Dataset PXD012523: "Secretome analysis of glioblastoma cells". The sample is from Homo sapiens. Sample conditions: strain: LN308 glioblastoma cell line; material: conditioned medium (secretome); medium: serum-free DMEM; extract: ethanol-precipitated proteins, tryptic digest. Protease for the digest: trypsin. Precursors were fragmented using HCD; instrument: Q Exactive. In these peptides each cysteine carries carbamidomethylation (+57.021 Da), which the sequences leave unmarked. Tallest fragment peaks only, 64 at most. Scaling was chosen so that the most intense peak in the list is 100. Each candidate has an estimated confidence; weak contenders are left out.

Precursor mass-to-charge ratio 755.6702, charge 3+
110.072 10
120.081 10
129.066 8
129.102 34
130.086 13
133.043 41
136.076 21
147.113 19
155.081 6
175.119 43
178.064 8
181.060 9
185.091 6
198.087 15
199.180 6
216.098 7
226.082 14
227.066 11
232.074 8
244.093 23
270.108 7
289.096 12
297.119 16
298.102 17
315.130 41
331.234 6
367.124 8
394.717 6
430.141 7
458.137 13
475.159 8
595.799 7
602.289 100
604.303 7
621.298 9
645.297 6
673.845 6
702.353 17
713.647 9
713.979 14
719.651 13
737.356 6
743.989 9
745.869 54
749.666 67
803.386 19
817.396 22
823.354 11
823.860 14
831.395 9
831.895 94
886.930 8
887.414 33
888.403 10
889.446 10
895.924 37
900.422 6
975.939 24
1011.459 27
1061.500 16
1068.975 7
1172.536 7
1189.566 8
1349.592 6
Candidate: QDACQGDSGGVFAVRDPNTDR
Estimated confidence: 99%
Mass error: +0.5 ppm
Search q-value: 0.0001
Organism: Homo sapiens
Order not fixed by the main ion series: G10-V11, F12-D16, P17-D20
Peaks accounted for: 175.119 (y1), 602.289 (y5), 595.799 (y10(2+)), 673.845 (y12(2+)), 702.353 (y13(2+)), 745.869 (y14(2+)), 803.386 (y15(2+)), 831.895 (y16(2+)), 895.924 (y17(2+)), 975.939 (y18(2+)), 1011.459 (y19(2+)), 1068.975 (y20(2+)), 244.093 (b2), 315.130 (b3), 475.159 (b4), 737.356 (y14-NH3(2+)), 887.414 (y17-NH3(2+)), 226.082 (b2-H2O), 227.066 (b2-NH3), 297.119 (b3-H2O), 298.102 (b3-NH3), 458.137 (b4-NH3), 823.354 (b16-H2O(2+)), 216.098 (a2), 749.666 (parent-H2O(3+)), 232.074 (internal AC), 289.096 (internal CQ), 120.081 (immonium F), 133.043 (immonium C(cam)), 823.860 (b16-H2O(2+) 13C)